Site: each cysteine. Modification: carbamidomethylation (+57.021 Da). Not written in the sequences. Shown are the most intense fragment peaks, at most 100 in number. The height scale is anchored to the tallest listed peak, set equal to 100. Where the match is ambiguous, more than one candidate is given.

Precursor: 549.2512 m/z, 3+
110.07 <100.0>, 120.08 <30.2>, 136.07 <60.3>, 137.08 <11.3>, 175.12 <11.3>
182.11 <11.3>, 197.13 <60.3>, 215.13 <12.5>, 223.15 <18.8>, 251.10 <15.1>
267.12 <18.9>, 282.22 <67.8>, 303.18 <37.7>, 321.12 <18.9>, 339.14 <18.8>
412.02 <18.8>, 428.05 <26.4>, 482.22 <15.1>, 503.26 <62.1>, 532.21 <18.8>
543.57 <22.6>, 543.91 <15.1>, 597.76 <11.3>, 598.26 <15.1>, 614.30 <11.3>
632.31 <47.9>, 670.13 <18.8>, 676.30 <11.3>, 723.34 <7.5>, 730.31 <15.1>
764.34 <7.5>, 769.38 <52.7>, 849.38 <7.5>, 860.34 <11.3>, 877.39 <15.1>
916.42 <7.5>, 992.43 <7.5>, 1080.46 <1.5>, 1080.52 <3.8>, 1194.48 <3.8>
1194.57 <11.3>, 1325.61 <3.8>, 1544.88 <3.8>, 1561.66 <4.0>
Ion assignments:
m/z 175.12: y1 +R
m/z 303.18: y2 +Q
m/z 503.26: y4 +AE
m/z 632.31: y5 +E
m/z 916.42: y7 +FH
m/z 597.76: y9^2 +DY
m/z 339.14: b3 +SNH
m/z 730.31: b6 +IDY
m/z 877.39: b7 +F
m/z 614.30: y5-H2O
m/z 543.57: precursor-NH3^3
m/z 110.07: imm H
m/z 120.08: imm F
Peptide: SNHIDYFHEAEQR
Chance of being right: 0.99
Molecular formula: C71H100N22O24
Mass error: +2.2 ppm
Intensity explained: 41%

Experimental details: Sample conditions: organism: Physcomitrella patens. Proteolysis: trypsin. Data acquired on TripleTOF 5600.